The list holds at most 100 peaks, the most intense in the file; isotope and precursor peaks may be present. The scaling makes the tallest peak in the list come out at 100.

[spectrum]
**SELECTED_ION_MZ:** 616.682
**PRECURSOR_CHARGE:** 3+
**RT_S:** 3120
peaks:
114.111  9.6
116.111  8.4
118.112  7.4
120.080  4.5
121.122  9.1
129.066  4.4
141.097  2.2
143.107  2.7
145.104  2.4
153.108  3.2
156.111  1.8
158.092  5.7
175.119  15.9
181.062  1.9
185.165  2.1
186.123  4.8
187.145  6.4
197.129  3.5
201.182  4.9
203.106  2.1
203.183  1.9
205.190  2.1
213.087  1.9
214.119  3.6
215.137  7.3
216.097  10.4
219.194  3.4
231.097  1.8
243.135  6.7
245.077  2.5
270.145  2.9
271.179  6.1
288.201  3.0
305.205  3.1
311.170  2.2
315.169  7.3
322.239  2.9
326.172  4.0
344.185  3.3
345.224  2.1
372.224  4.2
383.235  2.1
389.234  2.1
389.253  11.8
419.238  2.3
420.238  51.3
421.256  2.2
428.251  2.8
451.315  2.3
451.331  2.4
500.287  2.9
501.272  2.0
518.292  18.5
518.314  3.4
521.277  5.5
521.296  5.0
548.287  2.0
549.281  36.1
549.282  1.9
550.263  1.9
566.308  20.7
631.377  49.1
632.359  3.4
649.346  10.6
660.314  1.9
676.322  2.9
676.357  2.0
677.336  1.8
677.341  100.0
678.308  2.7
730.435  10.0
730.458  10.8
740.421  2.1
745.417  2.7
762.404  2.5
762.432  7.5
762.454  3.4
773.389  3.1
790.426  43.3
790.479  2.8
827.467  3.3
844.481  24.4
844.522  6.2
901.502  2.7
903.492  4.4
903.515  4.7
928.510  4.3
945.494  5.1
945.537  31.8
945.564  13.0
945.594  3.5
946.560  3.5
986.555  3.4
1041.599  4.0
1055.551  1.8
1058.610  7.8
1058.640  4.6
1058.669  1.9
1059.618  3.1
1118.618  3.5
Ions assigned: [(677.341, "b3"), (420.238, "b1"), (631.377, "y5"), (790.426, "b4"), (945.537, "y8"), (844.481, "y7"), (518.292, "y4"), (175.119, "y1"), (389.253, "y3"), (649.346, "a3"), (216.097, "int TN"), (730.435, "y6"), (114.111, "tag reporter"), (121.122, "tag reporter"), (116.111, "tag reporter"), (1058.610, "y9"), (762.432, "a4"), (118.112, "tag reporter"), (215.137, "int LT"), (243.135, "int LE"), (187.145, "int LT-CO"), (271.179, "y2-NH3"), (158.092, "y1-NH3"), (521.296, "a2"), (186.123, "y3-H2O 2+"), (903.515, "b5"), (928.510, "y8-NH3"), (372.224, "y3-NH3"), (1041.599, "y9-NH3"), (214.119, "int NV"), (1118.618, "b7"), (197.129, "int LT-H2O"), (986.555, "b6-H2O"), (827.467, "y7-NH3"), (1059.618, "y9 isotope"), (773.389, "b4-NH3"), (288.201, "y2"), (500.287, "y4-H2O"), (428.251, "int LTNV"), (501.272, "y4-NH3"), (660.314, "b3-NH3"), (213.087, "int ET-H2O"), (549.282, "b2"), (231.097, "int ET")]
Suggested sequence: [iTRAQ8plex]-DEQLLTNVLETLR, probability 99%
Modified residues: an iTRAQ 8-plex tag on the N-terminus
Calculated monoisotopic mass: 1847.0307 Da
Bonds covered: 12 of 12
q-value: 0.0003

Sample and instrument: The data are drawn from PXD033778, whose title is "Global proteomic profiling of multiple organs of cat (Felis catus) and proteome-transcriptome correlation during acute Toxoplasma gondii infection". The sample comes from Felis catus. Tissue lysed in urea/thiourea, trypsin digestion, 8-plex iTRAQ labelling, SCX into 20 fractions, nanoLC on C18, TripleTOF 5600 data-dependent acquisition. Digest: trypsin. The instrument used was TripleTOF 5600.